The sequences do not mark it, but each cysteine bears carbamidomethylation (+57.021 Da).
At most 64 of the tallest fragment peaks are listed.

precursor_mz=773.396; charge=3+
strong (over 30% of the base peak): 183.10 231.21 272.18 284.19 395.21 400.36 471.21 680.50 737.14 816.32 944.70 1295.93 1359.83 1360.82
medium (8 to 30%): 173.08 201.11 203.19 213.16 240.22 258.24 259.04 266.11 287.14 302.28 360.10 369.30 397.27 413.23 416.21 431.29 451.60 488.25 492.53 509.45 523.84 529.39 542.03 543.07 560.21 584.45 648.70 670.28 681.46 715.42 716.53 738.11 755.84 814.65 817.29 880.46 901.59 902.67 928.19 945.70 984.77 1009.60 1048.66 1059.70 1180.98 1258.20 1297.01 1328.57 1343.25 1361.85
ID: EATEEQSALPTLM[Oxidation]SVMLAKPR [near certain, 99%]
Matched intensity: 54%
Backbone bonds with an ion: 15 of 20
Protein match: Serine/threonine-protein kinase tousled-like 2 (TLK2, Q86UE8)
Measured neutral mass: 2317.166 Da
Residues whose order the peaks leave open: E1-A2, S7-A8, P10-L12, P20-R21
Fragment matches:
173.08,a2
183.10,b2-H2O
201.11,b2
272.18,y2
284.19,b3-H2O
302.28,b3
400.36,y3
413.23,b4-H2O
431.29,b4
471.21,y4
560.21,b5
584.45,y5
670.28,b6-H2O
680.50,y12²⁺
715.42,y6
737.14,y13²⁺
814.65,y7
816.32,y15²⁺
880.46,y16²⁺
901.59,y8
902.67,y8 M+1
944.70,y17²⁺
1048.66,y9
1059.70,y19²⁺
1359.83,y12
1360.82,y12 M+1

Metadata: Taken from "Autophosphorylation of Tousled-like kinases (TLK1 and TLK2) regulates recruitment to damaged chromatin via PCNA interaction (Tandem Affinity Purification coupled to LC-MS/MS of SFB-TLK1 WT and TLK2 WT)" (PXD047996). The material is from Homo sapiens. MS used: Orbitrap Fusion. Expect fragment mass errors of up to 0.5 m/z.